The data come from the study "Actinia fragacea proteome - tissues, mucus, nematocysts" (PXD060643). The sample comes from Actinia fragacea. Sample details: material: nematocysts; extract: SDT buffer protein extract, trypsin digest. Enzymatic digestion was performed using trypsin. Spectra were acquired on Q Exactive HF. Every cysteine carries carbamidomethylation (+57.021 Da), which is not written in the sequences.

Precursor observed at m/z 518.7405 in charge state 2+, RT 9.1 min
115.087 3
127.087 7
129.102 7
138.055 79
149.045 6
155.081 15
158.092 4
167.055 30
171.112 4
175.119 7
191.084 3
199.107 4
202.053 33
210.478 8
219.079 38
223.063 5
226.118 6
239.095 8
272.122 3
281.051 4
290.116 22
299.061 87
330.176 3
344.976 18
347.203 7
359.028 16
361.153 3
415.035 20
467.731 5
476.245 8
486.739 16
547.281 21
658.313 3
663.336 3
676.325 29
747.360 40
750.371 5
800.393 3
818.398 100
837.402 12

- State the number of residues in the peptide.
  Peptide length = 10 residues.

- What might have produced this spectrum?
  AM[Oxidation]AAEAEATR - 99%

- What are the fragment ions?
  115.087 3 none
127.087 7 none
129.102 7 none
138.055 79 none
149.045 6 none
155.081 15 b2-CH4SO
158.092 4 y1-NH3
167.055 30 none
171.112 4 none
175.119 7 y1
191.084 3 a2
199.107 4 none
202.053 33 none
210.478 8 none
219.079 38 b2
223.063 5 none
226.118 6 b3-CH4SO
239.095 8 none
272.122 3 internal-AAE
281.051 4 none
290.116 22 b3
299.061 87 none
330.176 3 y3-NH3
344.976 18 none
347.203 7 y3
359.028 16 none
361.153 3 b4
415.035 20 none
467.731 5 none
476.245 8 y4
486.739 16 precursor-CH4SO(2+)
547.281 21 y5
658.313 3 y6-H2O
663.336 3 none
676.325 29 y6
747.360 40 y7
750.371 5 none
800.393 3 y8-H2O
818.398 100 y8
837.402 12 none

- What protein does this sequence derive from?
  Band 7 protein AGAP004871-like (LOC116304132, A0A6P8ITX9, Actinia tenebrosa), residues 246 to 255; it is shared, with other genes numbering 2.

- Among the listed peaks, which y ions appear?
  y1, y3, y4, y5, y6, y7 and y8.

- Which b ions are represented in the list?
  b2, b3 and b4.

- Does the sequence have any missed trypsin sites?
  None were missed.